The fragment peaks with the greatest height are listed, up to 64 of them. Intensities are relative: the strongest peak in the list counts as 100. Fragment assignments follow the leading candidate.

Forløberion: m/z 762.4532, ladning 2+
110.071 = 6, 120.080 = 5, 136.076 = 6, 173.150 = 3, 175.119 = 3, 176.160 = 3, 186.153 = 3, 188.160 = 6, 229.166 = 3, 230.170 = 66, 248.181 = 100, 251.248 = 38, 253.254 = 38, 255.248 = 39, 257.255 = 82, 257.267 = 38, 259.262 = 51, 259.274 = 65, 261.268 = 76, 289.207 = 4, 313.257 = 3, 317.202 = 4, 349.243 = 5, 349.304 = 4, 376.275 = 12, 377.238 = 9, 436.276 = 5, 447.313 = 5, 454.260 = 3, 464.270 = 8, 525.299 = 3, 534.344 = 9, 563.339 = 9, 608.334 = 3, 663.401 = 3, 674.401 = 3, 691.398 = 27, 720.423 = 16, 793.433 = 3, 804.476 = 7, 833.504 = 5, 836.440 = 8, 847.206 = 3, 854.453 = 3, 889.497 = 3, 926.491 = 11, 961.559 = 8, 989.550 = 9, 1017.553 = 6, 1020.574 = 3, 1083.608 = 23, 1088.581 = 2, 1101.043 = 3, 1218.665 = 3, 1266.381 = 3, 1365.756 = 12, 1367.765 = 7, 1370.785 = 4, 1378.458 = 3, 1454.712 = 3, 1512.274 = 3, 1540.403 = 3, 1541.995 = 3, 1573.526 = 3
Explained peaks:
376.275: y1 +K[+229.1629]
447.313: y2 +A
534.344: y3 +S
720.423: y4 +W
833.504: y5 +I
961.559: y6 +Q
377.238: b1 +[+229.1629]-F
464.270: b2 +S
563.339: b3 +V
691.398: b4 +Q
804.476: b5 +I
349.243: a1
436.276: a2
663.401: a4
120.080: imm(F)
230.170: tag ion
Rank 1: [+229.1629]-FSVQIWSAK[+229.1629] - 90%
PTMs: a TMT 6/10/11-plex tag on the N-terminus and a TMT 6/10/11-plex tag on K9
Formula: C67[13C]8H116N14[15N]2O17
Precursor mass error: +0.3 ppm
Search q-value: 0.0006
From protein: Fatty acid amide hydrolase 2 (MGAL_10B065968, A0A8B6C851)
Organism: Mytilus galloprovincialis
Order not shown by the fragments: none

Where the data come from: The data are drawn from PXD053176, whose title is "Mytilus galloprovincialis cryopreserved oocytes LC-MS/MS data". Sample species: Mytilus galloprovincialis. Sample details: material: oocytes; multiplexed conditions: seawater control, DMSO 1.5 M, ethylene glycol 1.5 M, each cryoprotectant with flash freezing or monitored slow freezing; fraction: 8. The digesting enzyme was trypsin. Recorded on LTQ Orbitrap Elite.